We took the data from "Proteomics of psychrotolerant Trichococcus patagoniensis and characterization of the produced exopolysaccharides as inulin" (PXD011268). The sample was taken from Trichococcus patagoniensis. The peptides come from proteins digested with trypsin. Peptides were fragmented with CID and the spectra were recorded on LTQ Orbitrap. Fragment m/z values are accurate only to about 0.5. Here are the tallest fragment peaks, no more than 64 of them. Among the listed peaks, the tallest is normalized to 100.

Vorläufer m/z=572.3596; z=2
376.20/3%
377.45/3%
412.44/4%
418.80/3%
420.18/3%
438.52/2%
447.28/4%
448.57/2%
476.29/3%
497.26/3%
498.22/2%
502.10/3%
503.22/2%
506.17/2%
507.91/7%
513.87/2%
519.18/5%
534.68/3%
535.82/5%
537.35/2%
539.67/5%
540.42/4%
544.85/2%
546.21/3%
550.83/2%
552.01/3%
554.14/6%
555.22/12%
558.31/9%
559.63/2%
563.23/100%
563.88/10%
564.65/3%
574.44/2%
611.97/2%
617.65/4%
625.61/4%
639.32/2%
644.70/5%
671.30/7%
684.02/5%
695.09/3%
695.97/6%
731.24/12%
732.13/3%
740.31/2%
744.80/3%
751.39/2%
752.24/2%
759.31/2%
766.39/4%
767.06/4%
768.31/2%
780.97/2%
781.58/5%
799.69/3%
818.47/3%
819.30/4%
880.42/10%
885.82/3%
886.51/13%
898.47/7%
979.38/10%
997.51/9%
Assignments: 671.30 y6, 886.51 y8, 898.47 b8, 997.51 b9, 880.42 b8-H2O, 979.38 b9-H2O, 563.23 parent-H2O^2
ID: EKSKNLVVVK
Posterior probability: 98%
Molecular formula: C51H94N14O15 | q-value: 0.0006 | Protein: Small ribosomal subunit protein uS4 (rpsD, A0A2T5IR70) | Precursor neutral mass: 1142.705 Da | Residues whose order the peaks leave open: E1-K2, S3-K4, N5-V8